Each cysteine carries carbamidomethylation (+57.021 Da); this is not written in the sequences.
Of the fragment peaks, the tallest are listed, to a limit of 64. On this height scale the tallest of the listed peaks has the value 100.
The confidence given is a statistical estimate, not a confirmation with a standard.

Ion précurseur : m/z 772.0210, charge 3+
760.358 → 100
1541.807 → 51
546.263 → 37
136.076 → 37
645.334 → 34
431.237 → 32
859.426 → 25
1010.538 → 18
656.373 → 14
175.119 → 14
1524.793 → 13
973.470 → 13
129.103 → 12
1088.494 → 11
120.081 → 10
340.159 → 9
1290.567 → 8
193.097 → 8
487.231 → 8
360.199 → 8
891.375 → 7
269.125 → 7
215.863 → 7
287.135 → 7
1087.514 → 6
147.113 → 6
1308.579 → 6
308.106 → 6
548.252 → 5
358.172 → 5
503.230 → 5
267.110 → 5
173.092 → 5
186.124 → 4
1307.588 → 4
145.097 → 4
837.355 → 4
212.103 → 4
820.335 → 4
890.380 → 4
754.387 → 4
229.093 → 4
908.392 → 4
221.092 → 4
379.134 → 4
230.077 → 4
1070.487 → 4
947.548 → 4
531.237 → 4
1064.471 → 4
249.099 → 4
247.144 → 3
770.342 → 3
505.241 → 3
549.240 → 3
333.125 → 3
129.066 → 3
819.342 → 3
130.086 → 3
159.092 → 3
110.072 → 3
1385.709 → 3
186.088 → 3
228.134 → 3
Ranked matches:
- AGGTAFSNMAVGYNNVDVDAANR 0.99
Modifications: none
Theoretical neutral mass: 2313.0444 Da
Precursor mass error: -1.4 ppm
Explained intensity: 66%
Bonds covered: 17 of 22
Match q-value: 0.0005
Source protein: glycerate dehydrogenase (BRADI_3g00330v3, A0A0Q3J335)
Position in protein: 85-107
Protein's organism: Brachypodium distachyon
Measured neutral mass: 2313.041 Da
What each peak is:
175.119	y1
360.199	y3
431.237	y4
546.263	y5
645.334	y6
760.358	y7
859.426	y8
973.470	y9
1087.514	y10
1307.588	y12
129.066	b2
186.088	b3
287.135	b4
358.172	b5
505.241	b6
837.355	b9
908.392	b10
1070.487	y10-NH3
1290.567	y12-NH3
269.125	b4-H2O
340.159	b5-H2O
819.342	b9-H2O
820.335	b9-NH3
890.380	b10-H2O
891.375	b10-NH3
145.097	int(TA-CO)
173.092	int(TA)
193.097	int(GY-CO)
221.092	int(GY)
228.134	int(AVG)
229.093	int(NN)
333.125	int(SNM)
120.081	F immonium
136.076	Y immonium

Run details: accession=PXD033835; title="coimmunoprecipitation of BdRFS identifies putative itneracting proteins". The sample under study is from Brachypodium distachyon. Sample details: material: leaf; health: healthy; extract: co-immunoprecipitation eluate, in-gel trypsin digest. Protease for the digest: trypsin. These spectra were measured on Q Exactive HF. The software merged each recognised isotope cluster into one peak at charge 1.